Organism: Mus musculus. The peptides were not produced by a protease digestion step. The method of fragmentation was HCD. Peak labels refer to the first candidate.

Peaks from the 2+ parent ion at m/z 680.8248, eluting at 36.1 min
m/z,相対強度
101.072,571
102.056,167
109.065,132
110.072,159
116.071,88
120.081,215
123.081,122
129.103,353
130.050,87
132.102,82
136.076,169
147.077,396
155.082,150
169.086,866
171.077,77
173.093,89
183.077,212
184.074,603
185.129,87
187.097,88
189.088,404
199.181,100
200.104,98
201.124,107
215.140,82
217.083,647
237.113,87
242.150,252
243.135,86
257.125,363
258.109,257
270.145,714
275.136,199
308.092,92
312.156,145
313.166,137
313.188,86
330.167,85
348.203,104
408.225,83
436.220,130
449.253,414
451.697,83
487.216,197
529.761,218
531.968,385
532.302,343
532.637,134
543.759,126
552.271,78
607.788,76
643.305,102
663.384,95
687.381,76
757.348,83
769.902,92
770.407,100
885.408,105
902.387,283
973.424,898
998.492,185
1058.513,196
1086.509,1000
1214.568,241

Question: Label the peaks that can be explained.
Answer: 147.08 y2 +AG; 275.14 y3 +Q; 217.08 b2 +SE; 330.17 b3 +L; 902.39 b8; 451.70 b8²⁺; 973.42 b9 +A; 487.22 b9²⁺; 1086.51 b10 +L; 543.76 b10²⁺; 1214.57 b11 +Q; 607.79 b11²⁺; 643.31 b12²⁺ +A; 257.13 y3-H2O; 258.11 y3-NH3; 312.16 b3-H2O; 189.09 a2; 1058.51 a10; 313.19 internal ALQ; 101.07 Q immonium; 102.06 E immonium

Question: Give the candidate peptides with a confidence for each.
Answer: SELDDRADALQAG
ID confidence: confident
Could also be: -

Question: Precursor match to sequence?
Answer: The theoretical m/z is 680.8206, which gives an error of +6.2 ppm.

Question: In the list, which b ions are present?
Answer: b2, b3, b8, b9, b10, b11 and b12.